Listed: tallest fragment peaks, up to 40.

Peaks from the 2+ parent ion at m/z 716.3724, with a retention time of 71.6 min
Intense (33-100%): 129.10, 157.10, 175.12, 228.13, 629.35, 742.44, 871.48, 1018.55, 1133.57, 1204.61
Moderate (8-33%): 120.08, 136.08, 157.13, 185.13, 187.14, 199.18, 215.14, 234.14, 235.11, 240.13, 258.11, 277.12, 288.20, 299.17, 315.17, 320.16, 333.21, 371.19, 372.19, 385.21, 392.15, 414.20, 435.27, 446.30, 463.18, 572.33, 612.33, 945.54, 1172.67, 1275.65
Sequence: [+43.0058]-LAADFEIGHFLR (firm, 99%)
Cleavages seen: 11 of 11
From protein: Nucleosome assembly protein 1-like 1 (NAP1L1, P55209)
Species: Homo sapiens
Residues whose order the peaks leave open: none
Assignments: 120.08 Imm-F; 129.10 a1; 157.10 b1; 175.12 y1; 228.13 b2; 258.11 int. AAD; 277.12 int. FE; 288.20 y2; 299.17 b3; 392.15 int. DFE; 414.20 b4; 435.27 y3; 463.18 int. ADFE; 572.33 y4; 612.33 y5-NH3; 629.35 y5; 742.44 y6; 871.48 y7; 1018.55 y8; 1133.57 y9; 1204.61 y10; 1275.65 y11

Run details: The origin of the sample is Homo sapiens. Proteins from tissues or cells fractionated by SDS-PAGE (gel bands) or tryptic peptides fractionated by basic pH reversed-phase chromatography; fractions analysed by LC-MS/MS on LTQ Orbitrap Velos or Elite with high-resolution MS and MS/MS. The sample: clinical group: histologically normal; time: adult; material: monocytes; extract: basic reversed-phase peptide fractionation; method: basic reversed-phase fractionation, LTQ Orbitrap Elite; fraction: 04. Fragmentation by HCD.